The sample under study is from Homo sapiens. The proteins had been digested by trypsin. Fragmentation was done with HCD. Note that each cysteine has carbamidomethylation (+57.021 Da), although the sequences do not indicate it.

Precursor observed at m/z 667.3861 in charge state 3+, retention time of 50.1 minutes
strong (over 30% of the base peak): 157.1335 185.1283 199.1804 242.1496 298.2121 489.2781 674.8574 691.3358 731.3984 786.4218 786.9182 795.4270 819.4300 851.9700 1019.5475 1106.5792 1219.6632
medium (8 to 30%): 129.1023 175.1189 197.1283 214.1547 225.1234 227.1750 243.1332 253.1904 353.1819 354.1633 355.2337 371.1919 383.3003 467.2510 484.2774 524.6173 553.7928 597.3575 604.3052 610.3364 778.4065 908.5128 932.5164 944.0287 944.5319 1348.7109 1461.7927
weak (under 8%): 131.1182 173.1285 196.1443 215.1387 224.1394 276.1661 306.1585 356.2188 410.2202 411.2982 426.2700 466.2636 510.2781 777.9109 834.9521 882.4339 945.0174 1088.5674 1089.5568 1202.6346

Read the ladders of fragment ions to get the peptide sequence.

Neutral precursor mass: 1999.136 Da, from m/z 667.3861 at charge 3+.

For the y series, read from the C-terminus and start from water plus a proton (19.018):
y1 175.1189: +156.1011 = R
y2 276.1661: +101.0472 = T
y4 489.2781: +213.1120 = a gap, perhaps G + R, or N + V
y5 604.3052: +115.0271 = D
y6 691.3358: +87.0306 = S
y7 819.4300: +128.0942 = K
y8 932.5164: +113.0864 = L/I
y9 1019.5475: +87.0311 = S
y10 1106.5792: +87.0317 = S
y11 1219.6632: +113.0840 = L/I
y12 1348.7109: +129.0477 = maybe E
y13 1461.7927: +113.0818 = L/I
Gap between the last y ion and the whole peptide (MH+): 538.35 = residues not identified by this step

b series from the N-terminal end, starting value H+ (1.007):
b2 185.1283: +184.1210 = a gap, perhaps A + L/I
b3 298.2121: +113.0838 = L/I
b4 411.2982: +113.0861 = L/I

Given the precursor mass, the b ion at 411.2982 and the y ion at 1461.7927 break bonds that are 128.06 apart: Q

That gives [184.1210]LLQL[129.0477]LSSLKSD[213.1120]TR; these steps do not settle the rest. Mass does not tell L from I, so L stands for either.

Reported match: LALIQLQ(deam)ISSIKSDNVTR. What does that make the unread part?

The gap of 184.1210 is LA, calculated 184.121.
The gap of 129.0477 is Q(deam), calculated 129.043.
The gap of 213.1120 is NV, calculated 213.111.
Peptide mass: 1999.131 Da (calculated).

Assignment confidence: very high, 99%
Peak labels: 185.1283: b2 | 1106.5792: y10 | 786.9182: y14-NH3²⁺ | 795.4270: y14²⁺ | 298.2121: b3 | 731.3984: y13²⁺ | 691.3358: y6 | 819.4300: y7 | 157.1335: a2 | 851.9700: y15²⁺ | 242.1496: internal-IQ | 199.1804: internal-LI-CO | 489.2781: y4 | 1219.6632: y11 | 674.8574: y12²⁺ | 786.4218: y14-H2O²⁺ | 1019.5475: y9 | 1348.7109: y12 | 908.5128: y16²⁺ | 553.7928: y10²⁺ | 610.3364: y11²⁺ | 932.5164: y8 | 355.2337: internal-LIQ | 371.1919: internal-QLQ(deam) | 1461.7927: y13 | 484.2774: internal-IQLQ(deam) | 227.1750: internal-LI | 214.1547: internal-IQ-CO | 243.1332: internal-LQ(deam) | 944.5319: y17²⁺ 13C | 175.1189: y1 | 604.3052: y5 | 383.3003: a4 | 944.0287: y17²⁺ | 215.1387: internal-LQ(deam)-CO | 1088.5674: y10-H2O | 426.2700: internal-ALIQ | 410.2202: y7²⁺ | 510.2781: y9²⁺ | 1089.5568: y10-NH3 | 356.2188: internal-LQ(deam)I | 276.1661: y2 | 411.2982: b4 | 1202.6346: y11-NH3